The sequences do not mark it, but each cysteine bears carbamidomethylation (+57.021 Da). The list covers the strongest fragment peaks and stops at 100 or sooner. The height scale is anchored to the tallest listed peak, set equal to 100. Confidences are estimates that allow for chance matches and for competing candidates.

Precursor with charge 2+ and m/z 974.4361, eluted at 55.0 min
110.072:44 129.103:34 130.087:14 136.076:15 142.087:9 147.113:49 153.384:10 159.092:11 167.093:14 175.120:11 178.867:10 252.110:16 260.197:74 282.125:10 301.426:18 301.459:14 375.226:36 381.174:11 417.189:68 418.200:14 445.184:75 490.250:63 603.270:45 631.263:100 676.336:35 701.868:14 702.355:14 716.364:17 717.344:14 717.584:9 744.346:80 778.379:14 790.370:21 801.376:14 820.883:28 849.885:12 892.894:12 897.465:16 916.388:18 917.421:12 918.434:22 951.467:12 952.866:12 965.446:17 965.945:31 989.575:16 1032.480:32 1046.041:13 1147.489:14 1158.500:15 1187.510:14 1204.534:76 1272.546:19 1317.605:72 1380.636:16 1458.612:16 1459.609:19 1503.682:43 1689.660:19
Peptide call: YSGHWLGDNGANWN(deam)DIK
Confidence: 99%
Share of listed intensity explained: 78%; Bond coverage: 14 of 16; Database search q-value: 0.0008; Protein's organism: Danio rerio; Measured neutral mass: 1946.858 Da; Order not shown by the fragments: S2-G3, G10-A11
Assigned peaks: 631.263 b(5); 744.346 b(6); 1204.534 y(11); 445.184 b(4); 260.197 y(2); 1317.605 y(12); 417.189 a(4); 490.250 y(4); 147.113 y(1); 603.270 a(5); 110.072 imm. H; 1503.682 y(13); 375.226 y(3); 676.336 y(5); 129.103 y(1)-H2O; 1032.480 y(9); 965.945 parent-H2O²⁺ M+1; 820.883 y(14)²⁺; 918.434 y(8); 790.370 y(6); 1272.546 b(12); 1459.609 b(13) M+1; 916.388 b(8); 965.446 parent-H2O²⁺; 1458.612 b(13); 1158.500 b(11); 136.076 imm. Y; 801.376 b(7); 1187.510 y(11)-NH3; 130.087 y(1)-NH3; 1147.489 y(10); 892.894 y(16)²⁺; 159.092 imm. W

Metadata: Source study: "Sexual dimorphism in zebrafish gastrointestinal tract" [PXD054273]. Taxonomy: Danio rerio. GI tract homogenized in 1% SDS with sonication; proteins run ~2 cm into 12% SDS-PAGE, in-gel reduction, alkylation and trypsin digestion; peptides extracted with formic acid/acetonitrile; label-free LC-MS/MS on Q Exactive HF. Proteins were cut into peptides with trypsin. Measured on Q Exactive HF (HCD).